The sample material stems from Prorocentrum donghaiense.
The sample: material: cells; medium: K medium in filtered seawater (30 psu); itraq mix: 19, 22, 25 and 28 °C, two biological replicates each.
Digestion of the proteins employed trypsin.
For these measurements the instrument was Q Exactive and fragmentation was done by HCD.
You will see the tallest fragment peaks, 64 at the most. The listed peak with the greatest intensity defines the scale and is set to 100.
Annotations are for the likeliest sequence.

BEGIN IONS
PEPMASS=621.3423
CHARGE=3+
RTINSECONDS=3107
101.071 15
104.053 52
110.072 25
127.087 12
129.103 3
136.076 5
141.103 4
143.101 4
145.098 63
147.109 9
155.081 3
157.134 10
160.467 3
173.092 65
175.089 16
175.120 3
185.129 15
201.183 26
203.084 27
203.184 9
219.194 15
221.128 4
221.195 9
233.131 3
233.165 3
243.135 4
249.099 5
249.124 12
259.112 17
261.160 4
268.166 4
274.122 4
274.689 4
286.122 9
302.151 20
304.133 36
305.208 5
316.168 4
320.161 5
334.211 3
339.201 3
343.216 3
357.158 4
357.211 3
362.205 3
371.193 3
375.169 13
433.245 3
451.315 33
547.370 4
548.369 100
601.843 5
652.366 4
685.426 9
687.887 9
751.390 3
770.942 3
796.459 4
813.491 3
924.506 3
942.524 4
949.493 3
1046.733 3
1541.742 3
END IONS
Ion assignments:
y1	451.32
y2	548.37
y2++	274.69
y3	685.43
y3++	343.22
y4	813.49
y5	942.52
y7++	601.84
y8++	652.37
y9++	687.89
b2	173.09
b3	304.13
b4	375.17
y4-NH3	796.46
y5-H2O	924.51
y11-H2O++	770.94
b2-H2O	155.08
b3-H2O	286.12
b4-H2O	357.16
a2	145.10
int AI-CO	157.13
int AM-CO	175.09
int AI	185.13
int AM	203.08
int TF-CO	221.13
int FL-CO	233.17
int LE	243.14
int TF	249.12
int FL	261.16
int AMA	274.12
int ATF-H2O	302.15
int MAI	316.17
int ATF	320.16
int AIAT	357.21
int TFL	362.21
int LEQ	371.19
int IATF	433.25
Q immonium	101.07
M immonium	104.05
H immonium	110.07
Top candidate: TAMAIATFLEQHPK[iTRAQ8plex], probability 99%
PTMs: an iTRAQ 8-plex tag on K14 | Molecular formula: C77[13C]7H136N21[15N]O23S | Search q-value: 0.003 | Source protein: Cystathionine gamma-lyase (PCOR1329_LOCUS82712, A0ABN9YAU9) | Precursor neutral mass: 1861.005 Da | Order taken from the database: T1-A2, F8-L9